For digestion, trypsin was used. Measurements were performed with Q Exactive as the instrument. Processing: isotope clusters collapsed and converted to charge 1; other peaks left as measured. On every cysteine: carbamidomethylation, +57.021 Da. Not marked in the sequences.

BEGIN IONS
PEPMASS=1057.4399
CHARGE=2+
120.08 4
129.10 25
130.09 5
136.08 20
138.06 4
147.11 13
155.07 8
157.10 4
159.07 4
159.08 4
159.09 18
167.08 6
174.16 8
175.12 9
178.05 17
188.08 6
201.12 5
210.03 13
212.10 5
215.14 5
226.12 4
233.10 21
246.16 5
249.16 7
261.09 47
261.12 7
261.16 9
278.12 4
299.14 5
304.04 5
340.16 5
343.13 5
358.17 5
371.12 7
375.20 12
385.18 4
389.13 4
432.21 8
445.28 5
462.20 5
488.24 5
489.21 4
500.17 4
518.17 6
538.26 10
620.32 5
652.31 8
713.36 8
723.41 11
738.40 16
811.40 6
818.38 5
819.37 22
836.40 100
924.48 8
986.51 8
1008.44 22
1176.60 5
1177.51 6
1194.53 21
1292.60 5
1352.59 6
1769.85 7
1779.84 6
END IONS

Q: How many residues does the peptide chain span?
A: 19 amino acid residues.

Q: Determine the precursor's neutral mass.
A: The value is 2112.865 Da, the product of (m/z − 1.00728) and 2.

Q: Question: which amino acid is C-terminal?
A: Lysine, i.e. K.

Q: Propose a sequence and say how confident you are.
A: MEIDDGTSAWGDPSNYNNK, 0.99

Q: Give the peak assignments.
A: y7 = 836.40; b2 = 261.09; y1-H2O = 129.10; y9 = 1008.44; y7-NH3 = 819.37; a2 = 233.10; y10 = 1194.53; immonium Y = 136.08; immonium W = 159.09; y1 = 147.11; y3 = 375.20; y4 = 538.26; y2 = 261.16; y5 = 652.31; y10-NH3 = 1177.51; y12 = 1352.59; y3-NH3 = 358.17; int(PSN) = 299.14; y1-NH3 = 130.09; int(PSNY) = 462.20; y7-H2O = 818.38; int(NY) = 278.12; b4 = 489.21; int(GT) = 159.08

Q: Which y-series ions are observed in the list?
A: y1, y2, y3, y4, y5, y7, y9, y10 and y12.

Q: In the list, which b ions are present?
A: b2 and b4.